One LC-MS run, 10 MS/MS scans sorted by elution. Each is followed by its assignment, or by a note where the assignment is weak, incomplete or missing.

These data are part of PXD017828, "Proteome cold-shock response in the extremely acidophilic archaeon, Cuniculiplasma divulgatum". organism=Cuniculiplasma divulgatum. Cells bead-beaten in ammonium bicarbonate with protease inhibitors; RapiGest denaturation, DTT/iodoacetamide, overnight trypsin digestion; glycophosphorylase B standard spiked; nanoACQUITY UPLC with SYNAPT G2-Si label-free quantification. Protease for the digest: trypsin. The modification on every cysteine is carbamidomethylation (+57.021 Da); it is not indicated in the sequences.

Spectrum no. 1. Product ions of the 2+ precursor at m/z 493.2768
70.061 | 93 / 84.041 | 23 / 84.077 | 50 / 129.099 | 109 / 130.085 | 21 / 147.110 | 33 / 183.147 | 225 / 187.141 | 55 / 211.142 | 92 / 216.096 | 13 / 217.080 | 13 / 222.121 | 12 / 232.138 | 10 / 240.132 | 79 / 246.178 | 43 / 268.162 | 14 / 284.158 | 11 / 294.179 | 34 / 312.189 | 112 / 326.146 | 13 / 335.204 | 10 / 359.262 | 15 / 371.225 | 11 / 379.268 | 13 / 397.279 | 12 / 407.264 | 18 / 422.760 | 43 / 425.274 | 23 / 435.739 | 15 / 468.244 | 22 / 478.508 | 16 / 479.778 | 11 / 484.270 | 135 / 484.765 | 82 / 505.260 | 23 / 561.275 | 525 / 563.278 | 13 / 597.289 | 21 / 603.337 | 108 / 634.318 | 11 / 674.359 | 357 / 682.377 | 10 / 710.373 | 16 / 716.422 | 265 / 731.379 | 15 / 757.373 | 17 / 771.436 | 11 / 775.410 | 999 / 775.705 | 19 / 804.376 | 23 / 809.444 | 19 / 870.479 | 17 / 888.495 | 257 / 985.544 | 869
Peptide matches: {"PLTLGGSQGR": "almost certain, 99%"}
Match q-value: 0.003
Protein match: Glutamate dehydrogenase (CPM_1207, A0A1N5V2F4)
Location: 177-186
Residues the ladder does not order: G5-Q8, G9-R10
Ion assignments: 775.410 (y8), 985.544 (precursor), 561.275 (y6), 674.359 (y7), 888.495 (y9), 183.147 (a2), 484.270 (precursor-18^2), 312.189 (b3), 211.142 (b2), 484.765 (precursor-17^2), 294.179 (b3-18), 425.274 (b4), 407.264 (b4-18), 870.479 (y9-18), 435.739 (y9-18^2), 216.096 (int SQ), 397.279 (a4), 232.138 (y2)

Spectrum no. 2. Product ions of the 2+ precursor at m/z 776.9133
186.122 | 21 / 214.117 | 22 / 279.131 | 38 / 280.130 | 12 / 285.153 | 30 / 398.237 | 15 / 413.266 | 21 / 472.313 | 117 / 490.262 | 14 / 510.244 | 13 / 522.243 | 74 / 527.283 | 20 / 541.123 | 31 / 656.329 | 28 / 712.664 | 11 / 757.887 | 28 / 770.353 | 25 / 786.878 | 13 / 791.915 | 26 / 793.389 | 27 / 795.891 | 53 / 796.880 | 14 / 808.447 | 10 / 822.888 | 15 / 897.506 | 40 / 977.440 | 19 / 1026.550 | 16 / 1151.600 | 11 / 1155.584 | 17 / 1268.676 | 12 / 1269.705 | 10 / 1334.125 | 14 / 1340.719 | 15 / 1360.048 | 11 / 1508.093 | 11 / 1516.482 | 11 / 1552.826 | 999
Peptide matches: {"NVALEEPVKPESAVA": "highly likely, 90%"}
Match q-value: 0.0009
Protein match: HSP20 family molecular chaperone (CPM_1386, A0A1N5VHN8)
Location: 141-155
Residues the ladder does not order: N1-V2, P7-A15
Ion assignments: 1552.826 (precursor), 897.506 (y9), 285.153 (b3), 656.329 (b6), 214.117 (b2), 186.122 (a2), 527.283 (b5), 1155.584 (y11), 1026.550 (y10), 398.237 (b4), 1268.676 (y12)

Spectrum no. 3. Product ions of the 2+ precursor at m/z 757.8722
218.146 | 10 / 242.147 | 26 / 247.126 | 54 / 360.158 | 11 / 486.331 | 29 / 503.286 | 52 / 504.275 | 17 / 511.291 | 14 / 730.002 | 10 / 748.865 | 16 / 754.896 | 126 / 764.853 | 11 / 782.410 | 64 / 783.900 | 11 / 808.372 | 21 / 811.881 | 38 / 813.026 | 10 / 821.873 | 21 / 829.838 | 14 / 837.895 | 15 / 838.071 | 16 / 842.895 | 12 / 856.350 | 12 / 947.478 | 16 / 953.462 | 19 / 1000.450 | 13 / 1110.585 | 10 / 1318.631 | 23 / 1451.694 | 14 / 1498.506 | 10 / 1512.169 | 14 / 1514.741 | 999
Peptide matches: no reliable match

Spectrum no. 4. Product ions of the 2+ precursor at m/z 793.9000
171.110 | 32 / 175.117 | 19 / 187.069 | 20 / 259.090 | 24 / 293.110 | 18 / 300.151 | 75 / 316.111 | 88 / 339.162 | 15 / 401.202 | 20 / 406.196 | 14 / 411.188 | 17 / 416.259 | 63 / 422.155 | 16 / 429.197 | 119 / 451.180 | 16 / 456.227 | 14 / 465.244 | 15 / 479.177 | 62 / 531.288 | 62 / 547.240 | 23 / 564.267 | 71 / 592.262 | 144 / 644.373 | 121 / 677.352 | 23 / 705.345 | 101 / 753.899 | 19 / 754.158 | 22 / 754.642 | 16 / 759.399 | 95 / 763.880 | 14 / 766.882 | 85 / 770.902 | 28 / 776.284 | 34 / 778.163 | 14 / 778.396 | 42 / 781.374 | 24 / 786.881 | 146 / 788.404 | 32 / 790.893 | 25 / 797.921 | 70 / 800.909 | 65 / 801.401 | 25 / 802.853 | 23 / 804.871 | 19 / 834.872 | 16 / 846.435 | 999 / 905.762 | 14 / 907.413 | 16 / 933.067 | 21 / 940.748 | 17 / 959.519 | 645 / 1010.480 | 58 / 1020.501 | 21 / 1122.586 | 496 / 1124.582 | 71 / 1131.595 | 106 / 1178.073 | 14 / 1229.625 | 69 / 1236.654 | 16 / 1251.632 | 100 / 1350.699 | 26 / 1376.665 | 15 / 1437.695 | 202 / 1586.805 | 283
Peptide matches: unidentified

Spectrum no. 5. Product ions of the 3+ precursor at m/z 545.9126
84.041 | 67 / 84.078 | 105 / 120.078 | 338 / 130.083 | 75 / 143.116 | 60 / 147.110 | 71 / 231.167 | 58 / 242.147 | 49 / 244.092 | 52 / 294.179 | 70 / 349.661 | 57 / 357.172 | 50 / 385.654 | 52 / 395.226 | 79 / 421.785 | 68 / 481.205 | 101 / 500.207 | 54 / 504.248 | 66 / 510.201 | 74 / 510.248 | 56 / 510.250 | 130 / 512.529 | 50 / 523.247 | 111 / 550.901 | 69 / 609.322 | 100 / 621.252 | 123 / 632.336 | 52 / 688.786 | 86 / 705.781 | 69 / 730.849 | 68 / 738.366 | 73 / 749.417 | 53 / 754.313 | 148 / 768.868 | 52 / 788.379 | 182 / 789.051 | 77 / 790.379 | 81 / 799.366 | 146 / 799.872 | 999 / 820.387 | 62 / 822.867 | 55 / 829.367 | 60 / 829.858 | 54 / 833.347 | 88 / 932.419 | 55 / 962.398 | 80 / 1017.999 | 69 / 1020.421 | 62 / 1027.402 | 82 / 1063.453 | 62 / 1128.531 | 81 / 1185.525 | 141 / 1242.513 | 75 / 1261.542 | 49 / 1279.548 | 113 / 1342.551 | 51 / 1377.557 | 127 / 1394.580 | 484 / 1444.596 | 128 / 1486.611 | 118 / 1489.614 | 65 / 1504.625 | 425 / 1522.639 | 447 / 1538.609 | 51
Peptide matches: {"IQDFLDQEVDTFK with a calcium ion in place of two protons (+37.947 Da); the site is not settled": "highly likely, 90%"}
Protein match: Thermosome subunit alpha (CPM_1359, A0A1N5VEY8)
Location: 262-274
Ion assignments: 1394.580 (y11), 1522.639 (y12), 1504.625 (y12-18), 510.250 (y4), 1377.557 (y11-17), 1279.548 (y10), 609.322 (y5), 688.786 (y11-18^2), 1027.402 (b8), 395.226 (y3), 510.201 (y8^2), 738.366 (y6), 147.110 (y1), 294.179 (y2), 504.248 (b4), 1489.614 (b12), 1342.551 (b11), 357.172 (b3), 242.147 (b2), 1261.542 (y10-18)

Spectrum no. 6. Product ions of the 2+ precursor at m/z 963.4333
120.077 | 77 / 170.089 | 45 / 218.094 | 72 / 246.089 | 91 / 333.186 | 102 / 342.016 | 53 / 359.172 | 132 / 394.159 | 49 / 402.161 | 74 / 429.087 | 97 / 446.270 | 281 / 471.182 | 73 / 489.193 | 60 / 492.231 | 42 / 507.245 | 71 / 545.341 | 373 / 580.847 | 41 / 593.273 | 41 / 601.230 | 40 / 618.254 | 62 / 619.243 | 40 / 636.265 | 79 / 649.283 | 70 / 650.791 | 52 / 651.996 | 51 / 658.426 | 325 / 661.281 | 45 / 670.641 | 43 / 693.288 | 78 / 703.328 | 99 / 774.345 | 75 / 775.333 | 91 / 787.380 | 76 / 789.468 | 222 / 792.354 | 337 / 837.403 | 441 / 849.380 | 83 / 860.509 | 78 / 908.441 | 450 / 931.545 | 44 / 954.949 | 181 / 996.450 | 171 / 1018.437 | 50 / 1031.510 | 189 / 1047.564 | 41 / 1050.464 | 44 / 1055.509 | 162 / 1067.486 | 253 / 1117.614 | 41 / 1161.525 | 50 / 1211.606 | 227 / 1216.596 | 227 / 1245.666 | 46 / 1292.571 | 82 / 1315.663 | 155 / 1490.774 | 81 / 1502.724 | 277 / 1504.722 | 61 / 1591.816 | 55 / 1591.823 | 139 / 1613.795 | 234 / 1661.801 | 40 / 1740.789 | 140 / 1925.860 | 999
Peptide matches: unknown

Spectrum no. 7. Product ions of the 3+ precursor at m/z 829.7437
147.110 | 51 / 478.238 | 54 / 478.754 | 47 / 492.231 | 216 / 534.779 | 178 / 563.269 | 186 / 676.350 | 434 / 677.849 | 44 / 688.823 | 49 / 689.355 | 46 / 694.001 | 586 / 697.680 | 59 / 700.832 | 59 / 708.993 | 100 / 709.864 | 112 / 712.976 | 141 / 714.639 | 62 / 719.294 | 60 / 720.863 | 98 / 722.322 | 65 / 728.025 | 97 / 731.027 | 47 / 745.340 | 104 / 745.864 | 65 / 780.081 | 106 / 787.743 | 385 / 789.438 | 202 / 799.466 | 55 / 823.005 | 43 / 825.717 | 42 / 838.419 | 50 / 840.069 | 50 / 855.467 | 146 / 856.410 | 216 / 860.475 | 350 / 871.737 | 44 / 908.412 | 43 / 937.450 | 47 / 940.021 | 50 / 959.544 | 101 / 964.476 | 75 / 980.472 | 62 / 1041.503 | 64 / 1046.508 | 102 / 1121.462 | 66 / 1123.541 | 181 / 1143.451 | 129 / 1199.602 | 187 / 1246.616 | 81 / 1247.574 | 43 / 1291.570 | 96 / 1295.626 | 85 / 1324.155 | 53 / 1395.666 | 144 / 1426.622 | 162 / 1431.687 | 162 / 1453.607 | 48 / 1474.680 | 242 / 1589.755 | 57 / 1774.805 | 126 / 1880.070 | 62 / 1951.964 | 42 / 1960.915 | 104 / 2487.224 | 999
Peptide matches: {"EAIEIHN[Deamidated]GVPQGLSSAMFTTDLR": "less likely, 35%"}
Ion assignments: 2487.224 (precursor), 1246.616 (b12), 964.476 (b9), 1041.503 (y9), 937.450 (y8-17)

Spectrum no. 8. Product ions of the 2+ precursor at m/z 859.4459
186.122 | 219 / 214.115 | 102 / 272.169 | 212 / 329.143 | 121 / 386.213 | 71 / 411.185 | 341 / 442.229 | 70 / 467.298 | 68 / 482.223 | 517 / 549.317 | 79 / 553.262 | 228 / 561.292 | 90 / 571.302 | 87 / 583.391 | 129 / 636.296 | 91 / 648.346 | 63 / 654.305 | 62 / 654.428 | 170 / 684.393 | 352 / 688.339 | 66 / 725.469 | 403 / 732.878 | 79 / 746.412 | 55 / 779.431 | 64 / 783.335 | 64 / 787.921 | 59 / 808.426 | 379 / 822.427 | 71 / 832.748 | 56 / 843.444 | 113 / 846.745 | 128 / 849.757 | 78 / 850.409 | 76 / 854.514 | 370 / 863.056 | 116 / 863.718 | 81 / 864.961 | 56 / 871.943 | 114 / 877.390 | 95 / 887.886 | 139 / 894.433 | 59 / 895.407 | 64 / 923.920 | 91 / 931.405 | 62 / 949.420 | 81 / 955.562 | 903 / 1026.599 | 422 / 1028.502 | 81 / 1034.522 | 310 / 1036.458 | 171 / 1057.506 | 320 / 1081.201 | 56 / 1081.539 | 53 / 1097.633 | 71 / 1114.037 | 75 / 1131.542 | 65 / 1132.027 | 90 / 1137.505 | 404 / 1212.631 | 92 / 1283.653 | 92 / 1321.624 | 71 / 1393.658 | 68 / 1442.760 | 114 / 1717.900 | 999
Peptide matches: {"TLIEAGVPSENIAFISG": "about even, 50%"}
Ion assignments: 1717.900 (precursor), 684.393 (b7), 1034.522 (y10), 1442.760 (b14)

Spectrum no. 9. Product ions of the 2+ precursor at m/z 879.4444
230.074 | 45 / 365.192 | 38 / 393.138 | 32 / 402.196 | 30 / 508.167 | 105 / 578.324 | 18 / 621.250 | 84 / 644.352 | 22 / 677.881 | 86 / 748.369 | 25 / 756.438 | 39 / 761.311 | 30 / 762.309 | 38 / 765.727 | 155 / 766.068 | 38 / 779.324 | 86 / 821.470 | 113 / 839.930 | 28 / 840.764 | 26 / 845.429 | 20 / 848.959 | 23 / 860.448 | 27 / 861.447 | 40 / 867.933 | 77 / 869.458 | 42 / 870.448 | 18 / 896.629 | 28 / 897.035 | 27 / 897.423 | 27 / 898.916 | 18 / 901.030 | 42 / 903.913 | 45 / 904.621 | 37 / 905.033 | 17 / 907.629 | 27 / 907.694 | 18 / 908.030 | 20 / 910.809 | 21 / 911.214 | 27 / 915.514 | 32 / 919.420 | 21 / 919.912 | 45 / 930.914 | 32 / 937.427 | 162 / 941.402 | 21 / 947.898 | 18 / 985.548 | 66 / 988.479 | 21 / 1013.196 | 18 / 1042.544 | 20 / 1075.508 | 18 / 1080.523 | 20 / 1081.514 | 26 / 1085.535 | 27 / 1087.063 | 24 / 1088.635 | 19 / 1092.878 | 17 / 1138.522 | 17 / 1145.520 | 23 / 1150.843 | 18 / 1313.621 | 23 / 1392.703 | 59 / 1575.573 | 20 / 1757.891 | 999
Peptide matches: {"NHIPIFVPGITDGSFGS": "about even, 55%"}
Ion assignments: 1757.891 (precursor), 937.427 (y10), 821.470 (b7), 365.192 (b3), 644.352 (b12-17^2), 919.420 (y10-18), 1088.635 (b10), 870.448 (precursor-18^2)

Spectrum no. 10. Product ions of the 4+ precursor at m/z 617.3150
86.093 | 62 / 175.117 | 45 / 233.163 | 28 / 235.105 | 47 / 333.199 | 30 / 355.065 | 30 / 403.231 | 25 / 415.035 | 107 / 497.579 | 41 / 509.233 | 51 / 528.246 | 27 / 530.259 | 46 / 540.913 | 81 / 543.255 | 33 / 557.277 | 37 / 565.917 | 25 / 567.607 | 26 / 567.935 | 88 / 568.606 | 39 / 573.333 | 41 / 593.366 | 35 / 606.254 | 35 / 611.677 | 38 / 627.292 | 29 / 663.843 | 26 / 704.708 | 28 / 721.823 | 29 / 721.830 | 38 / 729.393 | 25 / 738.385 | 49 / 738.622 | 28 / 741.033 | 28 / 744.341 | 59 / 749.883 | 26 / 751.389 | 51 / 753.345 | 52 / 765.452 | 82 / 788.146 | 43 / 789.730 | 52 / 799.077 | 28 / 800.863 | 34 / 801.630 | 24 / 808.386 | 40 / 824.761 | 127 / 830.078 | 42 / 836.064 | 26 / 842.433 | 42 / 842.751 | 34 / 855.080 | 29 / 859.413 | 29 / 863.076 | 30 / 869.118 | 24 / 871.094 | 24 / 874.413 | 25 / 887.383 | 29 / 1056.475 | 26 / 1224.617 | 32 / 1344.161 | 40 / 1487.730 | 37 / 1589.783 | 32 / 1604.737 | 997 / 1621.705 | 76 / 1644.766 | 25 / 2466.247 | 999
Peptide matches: {"VDLVDHIASTISESPVTAFVSIK with a calcium ion in place of two protons (+37.947 Da) (unlocalised)": "less likely, 30%"}
Ion assignments: 2466.247 (precursor), 765.452 (y7), 744.341 (b14-18^2), 789.730 (y22^3), 753.345 (b14^2), 751.389 (y21^3), 593.366 (y5), 749.883 (y14-18^2)